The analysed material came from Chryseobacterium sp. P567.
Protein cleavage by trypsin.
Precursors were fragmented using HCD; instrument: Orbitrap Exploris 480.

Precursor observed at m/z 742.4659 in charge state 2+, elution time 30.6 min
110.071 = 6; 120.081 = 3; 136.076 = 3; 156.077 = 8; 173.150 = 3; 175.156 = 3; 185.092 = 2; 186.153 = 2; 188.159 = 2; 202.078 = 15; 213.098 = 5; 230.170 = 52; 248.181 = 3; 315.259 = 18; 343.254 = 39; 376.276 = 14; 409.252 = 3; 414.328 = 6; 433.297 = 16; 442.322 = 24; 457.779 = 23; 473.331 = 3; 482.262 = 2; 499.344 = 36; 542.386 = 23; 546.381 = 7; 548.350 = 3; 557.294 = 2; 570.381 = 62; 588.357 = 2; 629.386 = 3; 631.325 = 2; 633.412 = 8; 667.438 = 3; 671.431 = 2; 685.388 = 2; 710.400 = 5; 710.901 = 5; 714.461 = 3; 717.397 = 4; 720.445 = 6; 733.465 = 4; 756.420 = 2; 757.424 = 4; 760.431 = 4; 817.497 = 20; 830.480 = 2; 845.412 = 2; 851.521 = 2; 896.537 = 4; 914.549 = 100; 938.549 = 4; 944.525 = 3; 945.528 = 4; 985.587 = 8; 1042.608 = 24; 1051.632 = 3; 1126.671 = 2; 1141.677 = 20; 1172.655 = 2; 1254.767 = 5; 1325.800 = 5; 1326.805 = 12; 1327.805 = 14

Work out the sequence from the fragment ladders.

The neutral mass is 1482.917 Da for the 2+ precursor at m/z 742.4659.

y series, read from the C-terminus, starting from water plus a proton (19.018):
y1 376.276: +357.258 = K(+229.16)
y2 433.297: +57.021 = G
y3 546.381: +113.084 = L/I
y4 633.412: +87.031 = S
y5 720.445: +87.033 = S
y6 817.497: +97.052 = P
y7 914.549: +97.052 = P
y8 985.587: +71.038 = A
y9 1042.608: +57.021 = G
y10 1141.677: +99.069 = V
Taking the last y ion from MH+ leaves 342.25 = L/I with the terminal +229.16

The b-ion series, read from the N-terminus, with a start of 1.007 (one proton):
b1 343.254: +342.247 = L/I with the terminal +229.16
b2 442.322: +99.068 = V
b3 499.344: +57.022 = G
b4 570.381: +71.037 = A
b5 667.438: +97.057 = P
b7 851.521: +184.083 = perhaps P + S (order unknown)
b8 938.549: +87.028 = S
b9 1051.632: +113.083 = L/I
The last b ion falls 414.28 short of MH+ minus water, which corresponds to perhaps G + K(+229.16) (order unknown)

With a calculated mass of 1482.918 Da, [TMT6plex]-LVGAPPSSLGK[TMT6plex] is the matched peptide. Telling L from I takes more than these masses.

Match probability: 99%
Marked peaks: 376.276 y1 | 433.297 y2 | 546.381 y3 | 633.412 y4 | 720.445 y5 | 817.497 y6 | 409.252 y6 2+ | 914.549 y7 | 457.779 y7 2+ | 985.587 y8 | 1042.608 y9 | 1141.677 y10 | 343.254 b1 | 442.322 b2 | 499.344 b3 | 570.381 b4 | 667.438 b5 | 851.521 b7 | 938.549 b8 | 1051.632 b9 | 896.537 y7-H2O | 315.259 a1 | 414.328 a2 | 542.386 a4 | 733.465 precursor-H2O 2+ | 185.092 internal-PS | 482.262 internal-PPSSL | 230.170 intact tag